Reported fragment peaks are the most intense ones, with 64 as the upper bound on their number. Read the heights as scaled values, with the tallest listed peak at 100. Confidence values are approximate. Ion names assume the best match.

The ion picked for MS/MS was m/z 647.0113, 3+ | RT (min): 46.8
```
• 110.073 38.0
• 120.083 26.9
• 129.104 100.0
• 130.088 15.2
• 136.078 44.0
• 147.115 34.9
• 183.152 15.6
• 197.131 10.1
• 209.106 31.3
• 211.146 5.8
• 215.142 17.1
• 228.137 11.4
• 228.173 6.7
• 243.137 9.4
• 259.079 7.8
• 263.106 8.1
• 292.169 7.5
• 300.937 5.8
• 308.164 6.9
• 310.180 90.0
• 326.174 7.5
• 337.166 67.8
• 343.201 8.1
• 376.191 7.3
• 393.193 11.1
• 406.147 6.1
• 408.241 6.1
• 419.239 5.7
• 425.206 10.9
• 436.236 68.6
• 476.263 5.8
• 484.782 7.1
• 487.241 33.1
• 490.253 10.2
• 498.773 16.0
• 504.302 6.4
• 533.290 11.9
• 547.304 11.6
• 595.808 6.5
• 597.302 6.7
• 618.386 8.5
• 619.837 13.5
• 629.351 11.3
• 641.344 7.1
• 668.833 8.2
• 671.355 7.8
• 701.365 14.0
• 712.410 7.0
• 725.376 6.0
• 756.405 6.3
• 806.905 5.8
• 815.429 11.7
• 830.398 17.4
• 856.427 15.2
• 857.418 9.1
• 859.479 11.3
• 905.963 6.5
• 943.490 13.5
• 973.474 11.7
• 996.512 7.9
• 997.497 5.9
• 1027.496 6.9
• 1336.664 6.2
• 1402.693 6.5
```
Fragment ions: 147.115 y1, 310.180 y2, 425.206 y3, 830.398 y6, 943.490 y7, 1336.664 y11, 668.833 y11 2+, 725.376 y12 2+, 856.427 y14 2+, 905.963 y15 2+, 228.173 b2, 343.201 b3, 859.479 b8, 498.773 b9 2+, 619.837 b11 2+, 701.365 b12 2+, 815.429 b14 2+, 129.104 y1-H2O, 130.088 y1-NH3, 292.169 y2-H2O, 211.146 b2-NH3, 326.174 b3-NH3, 490.253 b9-NH3 2+, 806.905 b14-NH3 2+, 641.344 prec-NH3 3+, 215.142 internal IE-CO, 243.137 internal IE, 263.106 internal DF, 376.191 internal DFI, 436.236 internal ANHI, 110.073 immonium H, 120.083 immonium F, 136.078 immonium Y
Match: KVDFIAANHIEYIDYK 99%
Mods: none
Monoisotopic mass: 1937.9887 Da
Share of listed intensity explained: 65%
Bond coverage: 13 of 15
Protein match: Small ribosomal subunit protein bS18 (rpsR, A0AB35G135)
Protein positions: 29-44
Precursor neutral mass: 1938.012 Da
Residues the ladder does not order: A6-N8

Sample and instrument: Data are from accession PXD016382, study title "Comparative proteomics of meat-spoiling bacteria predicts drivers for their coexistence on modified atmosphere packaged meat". Recorded for this sample: material: bacterial cells; medium: meat simulation medium; time: exponential growth phase. Peptides were produced with trypsin as the protease. Fragmentation by HCD; spectra measured on Q Exactive HF-X.